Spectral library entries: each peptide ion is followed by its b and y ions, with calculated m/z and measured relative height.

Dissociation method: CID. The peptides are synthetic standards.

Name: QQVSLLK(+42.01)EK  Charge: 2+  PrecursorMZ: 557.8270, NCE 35
(257.124 11) b2;(276.155 18) y2;(336.718 2) y5²⁺;(356.193 8) b3;(380.234 2) y6²⁺;(420.253 7) b7²⁺;(429.768 11) y7²⁺;(443.225 2) b4;
(446.261 92) y3;(484.774 22) b8²⁺;(493.798 14) y8²⁺;(669.393 13) b6;(672.429 35) y5;(759.461 100) y6;(839.499 8) b7;(858.529 93) y7;
(968.541 47) b8;(986.588 82) y8

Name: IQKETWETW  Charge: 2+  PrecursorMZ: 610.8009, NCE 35
(205.097 40) y1;(242.150 43) b2;(300.671 2) b5²⁺;(306.145 59) y2;(370.245 8) b3;(435.187 17) y3;(458.232 3) b7²⁺;(490.230 6) y7²⁺;
(499.287 28) b4;(508.756 60) b8²⁺;(554.259 28) y8²⁺;(600.335 32) b5;(621.267 14) y4;(722.314 23) y5;(786.414 55) b6;(851.357 18) y6;
(915.457 63) b7;(979.452 100) y7;(1016.505 67) b8;(1107.510 7) y8

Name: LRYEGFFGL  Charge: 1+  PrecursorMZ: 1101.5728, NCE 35
(433.256 3) b3;(562.298 41) b4;(619.320 4) b5;(766.388 5) b6;(832.388 4) y7;(913.457 8) b7;(970.478 13) b8;(988.489 100) y8

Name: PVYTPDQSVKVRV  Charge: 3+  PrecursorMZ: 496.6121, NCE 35
(197.128 12) b2;(274.187 1) y2;(360.192 3) b3;(373.256 2) y3;(408.259 9) y7²⁺;(461.239 4) b4;(465.772 2) y8²⁺;(501.351 2) y4;
(514.298 51) y9²⁺;(564.822 15) y10²⁺;(600.419 1) y5;(646.354 100) y11²⁺;(673.319 4) b6;(687.451 5) y6;(695.888 22) y12²⁺;(815.510 2) y7;
(1027.589 3) y9

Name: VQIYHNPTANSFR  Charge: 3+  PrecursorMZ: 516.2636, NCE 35
(228.134 25) b2;(322.187 1) y2;(341.218 5) b3;(378.195 6) b6²⁺;(396.704 8) y7²⁺;(409.219 3) y3;(453.725 6) y8²⁺;(477.246 22) b8²⁺;
(522.255 3) y9²⁺;(523.262 14) y4;(569.786 2) b10²⁺;(594.299 25) y5;(603.786 19) y10²⁺;(613.302 2) b11²⁺;(641.341 2) b5;(660.328 100) y11²⁺;
(695.347 2) y6;(724.357 11) y12²⁺;(755.383 5) b6;(792.400 8) y7;(906.443 2) y8

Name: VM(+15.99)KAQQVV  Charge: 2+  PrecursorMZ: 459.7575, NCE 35
(217.155 6) y2;(247.111 5) b2;(287.655 2) b5²⁺;(345.213 11) y3;(351.684 8) b6²⁺;(375.206 4) b3;(401.218 100) b7²⁺;(410.223 8) y7²⁺;
(446.243 3) b4;(544.309 2) y5;(574.302 8) b5;(672.404 18) y6;(702.360 12) b6;(801.429 4) b7;(819.439 3) y7

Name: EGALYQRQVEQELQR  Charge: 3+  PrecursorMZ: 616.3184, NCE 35
(175.119 1) y1;(258.108 5) b3;(303.178 11) y2;(337.185 3) y5²⁺;(371.193 2) b4;(401.706 6) y6²⁺;(409.711 5) b7²⁺;(416.262 18) y3;
(451.241 6) y7²⁺;(473.741 2) b8²⁺;(515.270 7) y8²⁺;(523.275 10) b9²⁺;(534.256 2) b5;(545.304 18) y4;(587.796 9) b10²⁺;(593.320 33) y9²⁺;
(651.826 3) b11²⁺;(657.350 80) y10²⁺;(673.363 34) y5;(716.347 5) b12²⁺;(738.881 100) y11²⁺;(772.889 1) b13²⁺;(795.423 23) y12²⁺;(802.405 54) y6;
(830.942 6) y13²⁺;(836.918 5) b14²⁺;(859.453 1) y14²⁺;(901.474 6) y7;(1029.532 4) y8;(1045.542 1) b9

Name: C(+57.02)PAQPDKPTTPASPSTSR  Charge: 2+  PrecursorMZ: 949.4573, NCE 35
(329.128 12) b3;(450.231 2) y4;(457.186 29) b4;(547.283 17) y5;(548.758 2) b10²⁺;(615.328 8) y12²⁺;(632.803 1) b12²⁺;(634.315 7) y6;
(669.266 11) b6;(676.319 1) b13²⁺;(705.353 4) y7;(721.368 12) y14²⁺;(768.362 4) b15²⁺;(785.397 8) y15²⁺;(797.361 14) b7;(802.405 47) y8;
(820.916 26) y16²⁺;(869.442 5) y17²⁺;(894.414 3) b8;(903.453 9) y9;(995.461 3) b9;(1004.501 4) y10;(1096.509 13) b10;(1101.553 100) y11;
(1193.562 1) b11;(1229.648 43) y12;(1264.599 3) b12;(1344.675 4) y13;(1351.631 3) b13;(1441.728 72) y14;(1569.787 3) y15;(1640.824 2) y16

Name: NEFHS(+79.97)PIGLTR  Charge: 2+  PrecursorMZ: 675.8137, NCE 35
(244.093 7) b2;(276.167 14) y2;(280.182 1) y5²⁺;(348.113 2) b5²⁺;(389.251 6) y3;(391.161 22) b3;(396.639 2) b6²⁺;(412.207 3) y7²⁺;
(446.272 40) y4;(480.737 33) y8²⁺;(481.692 2) b8²⁺;(528.220 29) b4;(538.234 2) b9²⁺;(554.271 93) y9²⁺;(559.356 6) y5;(588.758 2) b10²⁺;
(618.792 55) y10²⁺;(656.409 100) y6;(695.219 3) b5;(823.407 33) y7;(905.355 15) b7;(960.466 30) y8;(962.377 4) b8;(1075.461 9) b9;
(1107.535 9) y9;(1176.509 2) b10

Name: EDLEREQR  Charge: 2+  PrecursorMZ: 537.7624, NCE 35
(175.119 7) y1;(245.077 3) b2;(294.664 10) y4²⁺;(303.178 33) y2;(358.161 1) b3;(359.186 3) y5²⁺;(415.728 100) y6²⁺;(432.220 6) y3;
(450.707 3) b7²⁺;(473.241 22) y7²⁺;(487.203 3) b4;(588.321 3) y4;(643.305 4) b5;(717.364 4) y5;(772.347 28) b6;(900.406 7) b7;
(945.475 4) y7

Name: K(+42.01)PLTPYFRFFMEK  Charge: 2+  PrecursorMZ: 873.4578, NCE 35
(268.166 2) b2;(276.155 2) y2;(371.710 2) b6²⁺;(381.250 20) b3;(407.196 3) y3;(482.297 14) b4;(502.755 2) y7²⁺;(554.264 5) y4;
(579.350 2) b5;(584.286 11) y8²⁺;(632.813 9) y9²⁺;(670.364 2) b10²⁺;(683.337 5) y10²⁺;(701.333 4) y5;(735.884 4) b11²⁺;(739.879 7) y11²⁺;
(742.413 19) b6;(788.405 29) y12²⁺;(800.405 26) b12²⁺;(857.434 3) y6;(1004.502 3) y7;(1045.583 3) b8;(1167.566 3) y8;(1192.651 6) b9;
(1264.618 100) y9;(1339.720 8) b10;(1365.666 21) y10;(1470.760 8) b11;(1478.750 9) y11;(1575.803 4) y12;(1599.803 7) b12